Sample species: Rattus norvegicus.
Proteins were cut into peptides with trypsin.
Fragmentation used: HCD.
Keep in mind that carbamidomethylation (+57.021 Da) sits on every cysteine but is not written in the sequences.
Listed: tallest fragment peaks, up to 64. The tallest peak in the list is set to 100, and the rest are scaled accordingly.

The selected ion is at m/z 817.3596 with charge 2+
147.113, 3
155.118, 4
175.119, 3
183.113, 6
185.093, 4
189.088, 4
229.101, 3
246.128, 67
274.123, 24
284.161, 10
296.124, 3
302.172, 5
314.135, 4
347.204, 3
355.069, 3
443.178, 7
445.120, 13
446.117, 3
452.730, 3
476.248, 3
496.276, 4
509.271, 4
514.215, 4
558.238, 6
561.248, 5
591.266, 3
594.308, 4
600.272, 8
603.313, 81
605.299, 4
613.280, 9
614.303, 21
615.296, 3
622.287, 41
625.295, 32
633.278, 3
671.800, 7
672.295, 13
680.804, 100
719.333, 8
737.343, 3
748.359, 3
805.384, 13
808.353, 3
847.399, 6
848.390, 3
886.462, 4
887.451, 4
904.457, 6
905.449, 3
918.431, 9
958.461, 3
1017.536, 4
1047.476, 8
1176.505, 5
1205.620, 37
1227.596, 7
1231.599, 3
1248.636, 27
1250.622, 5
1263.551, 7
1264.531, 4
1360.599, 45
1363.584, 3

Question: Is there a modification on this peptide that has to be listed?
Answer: None.

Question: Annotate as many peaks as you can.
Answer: 680.80 = y12++, 246.13 = a2, 1360.60 = y12, 274.12 = b2, 672.30 = y12-NH3++, 918.43 = y8, 1047.48 = y9, 719.33 = y6, 671.80 = y12-H2O++, 1263.55 = y11, 443.18 = internal PSEE, 847.40 = y7, 1176.51 = y10, 514.22 = internal PSEEA, 185.09 = internal PS, 314.14 = internal PSE, 347.20 = y3, 476.25 = y4, 175.12 = y1, 737.34 = y13++, 296.12 = internal PSE-H2O, 808.35 = p-H2O++

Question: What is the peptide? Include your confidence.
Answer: {"CLPSEEAQNEETAR": "99%"}

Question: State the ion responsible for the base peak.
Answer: mz=680.804; ion=y12++; description=the last 12 residues (PSEEAQNEETAR), charge 2+

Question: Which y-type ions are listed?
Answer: y1, y3, y4, y6, y7, y8, y9, y10, y11, y12 and y13.